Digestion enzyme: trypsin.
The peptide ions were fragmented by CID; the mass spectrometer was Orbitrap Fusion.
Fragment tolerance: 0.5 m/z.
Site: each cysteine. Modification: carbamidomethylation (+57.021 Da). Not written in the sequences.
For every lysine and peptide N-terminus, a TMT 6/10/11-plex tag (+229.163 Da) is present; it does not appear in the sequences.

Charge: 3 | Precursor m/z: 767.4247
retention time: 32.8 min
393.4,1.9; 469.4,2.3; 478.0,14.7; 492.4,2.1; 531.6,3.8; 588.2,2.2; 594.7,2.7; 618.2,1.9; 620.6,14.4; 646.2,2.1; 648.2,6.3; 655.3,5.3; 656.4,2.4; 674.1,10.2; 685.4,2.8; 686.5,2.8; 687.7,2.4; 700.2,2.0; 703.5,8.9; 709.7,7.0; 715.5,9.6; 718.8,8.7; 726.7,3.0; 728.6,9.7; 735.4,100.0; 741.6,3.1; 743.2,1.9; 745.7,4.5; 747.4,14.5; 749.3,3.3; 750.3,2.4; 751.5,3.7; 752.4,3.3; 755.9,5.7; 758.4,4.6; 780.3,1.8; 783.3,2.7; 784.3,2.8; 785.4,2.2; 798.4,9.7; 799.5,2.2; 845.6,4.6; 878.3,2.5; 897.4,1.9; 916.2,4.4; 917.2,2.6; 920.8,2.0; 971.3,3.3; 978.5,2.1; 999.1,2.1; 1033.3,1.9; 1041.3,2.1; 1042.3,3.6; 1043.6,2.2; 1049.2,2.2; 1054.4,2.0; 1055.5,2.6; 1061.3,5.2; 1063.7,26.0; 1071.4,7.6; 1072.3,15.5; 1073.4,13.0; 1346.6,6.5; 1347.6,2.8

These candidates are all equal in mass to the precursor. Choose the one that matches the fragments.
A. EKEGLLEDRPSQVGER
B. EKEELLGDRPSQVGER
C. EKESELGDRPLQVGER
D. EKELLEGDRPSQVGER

Choose C, EKESELGDRPLQVGER. Matched ions (b and y): 10 for A, 9 for B, 15 for C and 10 for D.

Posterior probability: 99%
Assignments: 588.2 -> y5, 798.4 -> y7, 478.0 -> y8++, 620.6 -> y11++, 728.6 -> y13++, 845.6 -> b3, 1346.6 -> b8, 674.1 -> b8++, 999.1 -> b14++, 1063.7 -> b15++, 703.5 -> b15-H2O+++, 799.5 -> y7 iso1, 1347.6 -> b8 iso1